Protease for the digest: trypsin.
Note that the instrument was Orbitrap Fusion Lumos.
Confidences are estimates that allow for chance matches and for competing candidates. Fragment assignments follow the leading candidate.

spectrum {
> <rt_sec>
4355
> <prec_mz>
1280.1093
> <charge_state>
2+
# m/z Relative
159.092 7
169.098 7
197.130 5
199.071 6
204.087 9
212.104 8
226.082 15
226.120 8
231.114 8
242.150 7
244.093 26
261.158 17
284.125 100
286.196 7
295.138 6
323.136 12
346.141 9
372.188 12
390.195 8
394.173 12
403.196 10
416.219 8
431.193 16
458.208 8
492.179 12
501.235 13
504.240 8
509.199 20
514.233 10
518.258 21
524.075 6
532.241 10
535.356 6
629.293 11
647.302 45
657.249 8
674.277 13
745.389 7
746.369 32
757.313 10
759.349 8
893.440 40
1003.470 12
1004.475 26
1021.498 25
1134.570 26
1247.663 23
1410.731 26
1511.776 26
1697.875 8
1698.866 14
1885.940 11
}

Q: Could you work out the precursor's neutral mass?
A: 2558.204 Da; that is (m/z − 1.00728) times 2.

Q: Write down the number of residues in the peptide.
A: Its length is 21 residues.

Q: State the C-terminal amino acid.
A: Lysine (K)

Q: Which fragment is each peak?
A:
y2: 261.16
y3: 390.20
y4: 518.26
y5: 647.30
y6: 746.37
y7: 893.44
y8: 1021.50
y10: 1247.66
y11: 1410.73
y12: 1511.78
y15: 1885.94
b2: 244.09
b6: 674.28
y3-H2O: 372.19
y4-NH3: 501.24
y5-H2O: 629.29
y8-NH3: 1004.48
b2-H2O: 226.08
b3-H2O: 323.14
b4-H2O: 394.17
b5-H2O: 509.20
b6-NH3: 657.25
b7-H2O: 757.31
PA internal: 169.10
NP internal: 212.10
LQ internal: 242.15
PAD internal: 284.13
PADF internal: 431.19
PADFT internal: 532.24
immonium W: 159.09

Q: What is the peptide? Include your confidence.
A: ENPADFTSWTYLLQFVEQENK, probability 99%

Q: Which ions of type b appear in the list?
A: b2 and b6.